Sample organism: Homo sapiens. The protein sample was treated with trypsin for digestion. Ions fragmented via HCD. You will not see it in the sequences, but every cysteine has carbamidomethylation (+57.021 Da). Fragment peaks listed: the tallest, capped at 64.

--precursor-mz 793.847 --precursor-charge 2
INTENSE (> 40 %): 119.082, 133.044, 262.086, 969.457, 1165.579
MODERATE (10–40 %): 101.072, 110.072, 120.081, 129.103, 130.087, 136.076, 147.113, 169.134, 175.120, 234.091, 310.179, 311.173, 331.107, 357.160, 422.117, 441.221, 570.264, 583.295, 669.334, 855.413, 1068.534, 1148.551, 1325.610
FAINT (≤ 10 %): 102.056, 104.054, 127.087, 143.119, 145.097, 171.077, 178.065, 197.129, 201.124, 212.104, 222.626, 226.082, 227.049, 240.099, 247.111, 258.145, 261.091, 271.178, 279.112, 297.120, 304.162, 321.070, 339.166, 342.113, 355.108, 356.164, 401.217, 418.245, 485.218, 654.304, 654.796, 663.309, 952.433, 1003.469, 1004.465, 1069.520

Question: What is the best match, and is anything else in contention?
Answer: TCCPVNWVEHER 0.99

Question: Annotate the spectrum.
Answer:
- 175.120: y_1
- 304.162: y_2
- 441.221: y_3
- 570.264: y_4
- 669.334: y_5
- 855.413: y_6
- 969.457: y_7
- 1068.534: y_8
- 1165.579: y_9
- 583.295: y_9 2+
- 1325.610: y_10
- 663.309: y_10 2+
- 262.086: b_2
- 422.117: b_3
- 952.433: y_7-NH3
- 1148.551: y_9-NH3
- 654.304: y_10-H2O 2+
- 654.796: y_10-NH3 2+
- 234.091: a_2
- 169.134: PV-CO internal
- 197.129: PV internal
- 311.173: PVN internal
- 321.070: CC internal
- 357.160: CPV internal
- 102.056: Imm-E
- 110.072: Imm-H
- 133.044: Imm-C(cam)